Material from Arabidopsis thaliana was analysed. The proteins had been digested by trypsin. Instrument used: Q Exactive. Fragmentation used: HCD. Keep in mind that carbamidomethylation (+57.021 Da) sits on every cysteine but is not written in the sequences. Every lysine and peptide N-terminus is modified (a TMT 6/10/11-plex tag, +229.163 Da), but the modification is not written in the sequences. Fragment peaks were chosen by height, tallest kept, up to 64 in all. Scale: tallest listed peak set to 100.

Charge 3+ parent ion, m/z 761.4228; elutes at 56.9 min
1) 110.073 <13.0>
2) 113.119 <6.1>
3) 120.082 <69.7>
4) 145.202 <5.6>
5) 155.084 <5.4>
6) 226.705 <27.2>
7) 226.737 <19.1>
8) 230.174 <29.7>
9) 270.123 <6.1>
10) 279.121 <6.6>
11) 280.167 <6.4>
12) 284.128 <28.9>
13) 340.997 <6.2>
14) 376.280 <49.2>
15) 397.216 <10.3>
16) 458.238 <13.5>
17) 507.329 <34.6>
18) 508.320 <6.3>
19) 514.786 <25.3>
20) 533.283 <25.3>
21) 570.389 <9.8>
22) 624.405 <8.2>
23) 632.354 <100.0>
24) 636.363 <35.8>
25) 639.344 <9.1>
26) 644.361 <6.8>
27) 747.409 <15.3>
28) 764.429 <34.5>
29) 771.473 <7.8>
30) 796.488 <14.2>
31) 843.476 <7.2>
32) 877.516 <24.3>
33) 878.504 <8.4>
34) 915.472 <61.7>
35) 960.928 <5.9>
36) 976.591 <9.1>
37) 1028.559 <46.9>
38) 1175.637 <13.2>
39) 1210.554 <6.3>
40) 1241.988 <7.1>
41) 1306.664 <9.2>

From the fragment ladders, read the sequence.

Charge 3+ and m/z 761.4228 put the neutral mass of the precursor at 2281.247 Da.

We read the y series from the C-terminus, starting from water plus a proton (19.018):
y1 376.280: +357.262 = K(+229.16)
y2 507.329: +131.049 = M
y3 636.363: +129.034 = E
y4 764.429: +128.066 = Q
y5 877.516: +113.087 = L/I
y6 976.591: +99.075 = V
Whole peptide (MH+) minus the last y ion: 1305.66 = a stretch that the mass alone does not identify

b ladder, starting at 1.007 for a proton, read from the N-terminus:
b 533.283: +532.276 = a stretch that the mass alone does not identify
b 632.354: +99.071 = V
b 915.472: +283.118 = a gap that may be P + W (this step gives no order)
b 1028.559: +113.087 = L/I
b 1175.637: +147.078 = F
b 1306.664: +131.027 = M

Combined: [gap 532.276]V[gap 283.118]LFMVLQEMK. These steps give only the mass of each gap. Mass does not tell L from I, so L stands for either.

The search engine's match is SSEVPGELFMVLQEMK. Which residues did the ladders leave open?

(tmt)-SSE accounts for the 532.276 gap (calc. 532.270).
PGE accounts for the 283.118 gap (calc. 283.117).
Peptide mass: 2281.210 Da (calculated).

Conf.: 99%
Peak assignments:
mz,ion
376.28,y1 +K
507.33,y2 +M
636.36,y3 +E
764.43,y4 +Q
877.52,y5 +L
976.59,y6 +V
533.28,b3 +SSE
632.35,b4 +V
915.47,b7 +PGE
1028.56,b8 +L
1175.64,b9 +F
1306.66,b10 +M
747.41,y4-NH3
155.08,internal-PG
279.12,internal-FM
284.13,internal-PGE
397.22,internal-PGEL
120.08,immonium F
230.17,cleaved tag